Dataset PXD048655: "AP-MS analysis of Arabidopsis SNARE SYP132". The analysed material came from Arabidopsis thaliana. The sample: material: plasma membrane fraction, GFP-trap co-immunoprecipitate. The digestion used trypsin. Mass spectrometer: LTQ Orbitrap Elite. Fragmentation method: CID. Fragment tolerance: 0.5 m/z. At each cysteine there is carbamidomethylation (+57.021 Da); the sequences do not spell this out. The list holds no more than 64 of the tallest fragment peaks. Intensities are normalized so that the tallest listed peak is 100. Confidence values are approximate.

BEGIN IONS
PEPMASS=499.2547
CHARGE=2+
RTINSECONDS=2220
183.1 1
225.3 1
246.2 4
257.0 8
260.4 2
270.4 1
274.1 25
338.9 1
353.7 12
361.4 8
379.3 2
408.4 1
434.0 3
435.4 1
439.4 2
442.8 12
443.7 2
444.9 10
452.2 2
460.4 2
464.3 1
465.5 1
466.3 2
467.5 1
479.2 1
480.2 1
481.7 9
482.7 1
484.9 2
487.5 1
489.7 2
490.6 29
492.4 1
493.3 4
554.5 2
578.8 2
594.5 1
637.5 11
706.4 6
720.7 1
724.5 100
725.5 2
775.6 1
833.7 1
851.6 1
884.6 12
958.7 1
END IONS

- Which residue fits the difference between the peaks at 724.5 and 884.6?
  The residue mass of cysteine (C) with carbamidomethylation is 160.0, which matches the gap of 160.1.

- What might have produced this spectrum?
  LCSFETLK
Probability: 99%
Next best: none

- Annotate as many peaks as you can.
  a2 = 246.2; b2 = 274.1; y3 = 361.4; y7-H2O^2+ = 434.0; y7^2+ = 442.8; y5 = 637.5; y6 = 724.5; y6 M+1 = 725.5; y7 = 884.6

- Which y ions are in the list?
  y3, y5, y6 and y7.

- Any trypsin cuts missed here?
  No missed sites.